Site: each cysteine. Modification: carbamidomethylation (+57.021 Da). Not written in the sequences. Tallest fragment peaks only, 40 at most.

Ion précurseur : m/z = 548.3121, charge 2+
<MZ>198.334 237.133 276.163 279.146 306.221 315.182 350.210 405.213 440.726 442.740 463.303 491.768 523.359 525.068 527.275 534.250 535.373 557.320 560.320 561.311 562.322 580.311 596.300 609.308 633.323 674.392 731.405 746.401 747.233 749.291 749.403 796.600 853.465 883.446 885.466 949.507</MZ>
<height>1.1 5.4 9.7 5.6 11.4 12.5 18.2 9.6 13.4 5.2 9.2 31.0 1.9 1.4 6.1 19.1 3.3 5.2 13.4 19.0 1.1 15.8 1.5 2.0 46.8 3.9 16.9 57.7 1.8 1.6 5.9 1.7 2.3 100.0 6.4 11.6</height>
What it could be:
#1 IVHLVEETR (prob. 99%)
Mods: none
Monoisotopic mass: 1094.6084 Da
Explained intensity: 60%
Bond coverage: 7 of 8
Protein's organism: Homo sapiens
Stretches of unproven order: T8-R9
Peak annotations: y7 = 883.446 | y6 = 746.401 | y5 = 633.323 | y8²⁺ = 491.768 | y4 = 534.250 | y2 = 276.163 | y3 = 405.213 | b4 = 463.303 | int(VH) = 237.133

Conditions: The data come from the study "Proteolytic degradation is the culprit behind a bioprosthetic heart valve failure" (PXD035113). The specimen is from Homo sapiens. The digestion used trypsin. Source instrument: maXis.